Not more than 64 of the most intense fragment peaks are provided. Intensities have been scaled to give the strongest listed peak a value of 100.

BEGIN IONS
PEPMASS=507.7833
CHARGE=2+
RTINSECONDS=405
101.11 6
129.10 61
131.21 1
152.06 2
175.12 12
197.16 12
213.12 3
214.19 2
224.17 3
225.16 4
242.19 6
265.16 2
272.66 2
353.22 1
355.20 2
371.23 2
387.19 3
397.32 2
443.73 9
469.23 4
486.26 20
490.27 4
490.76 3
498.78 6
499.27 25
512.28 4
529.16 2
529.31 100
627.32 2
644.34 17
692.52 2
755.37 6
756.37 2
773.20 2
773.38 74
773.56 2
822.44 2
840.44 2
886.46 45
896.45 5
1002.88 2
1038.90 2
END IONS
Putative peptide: KIEDPKER
Conf.: near certain, 99%
Chemical formula: C43H75N13O15 | Precursor error: +1.5 ppm | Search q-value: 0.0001 | Protein match: Ribonuclease G (Amuc_0541, B2UP09) | Residues whose order the peaks leave open: P5-E7
Marked peaks: {"101.11": "a1", "175.12": "y1", "214.19": "a2", "224.17": "b2-18", "225.16": "b2-17", "242.19": "b2", "265.16": "y4(2+)", "353.22": "b3-18", "355.20": "internal-PKE", "371.23": "b3", "387.19": "y6(2+)", "443.73": "y7(2+)", "469.23": "b4-17", "486.26": "b4", "498.78": "p-18(2+)", "499.27": "p-17(2+)", "512.28": "y4-17", "529.31": "y4", "644.34": "y5", "755.37": "y6-18", "773.38": "y6", "822.44": "b7-18", "840.44": "b7", "886.46": "y7"}

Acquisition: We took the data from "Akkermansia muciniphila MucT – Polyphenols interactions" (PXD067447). The analysed material came from Akkermansia muciniphila ATCC BAA-835. The sample: strain: MucT (ATCC BAA-835); material: cells; medium: basal medium; treatment: vehicle control; time: 12 h. The enzyme used for digestion was trypsin. Setup: Orbitrap Exploris 480, HCD.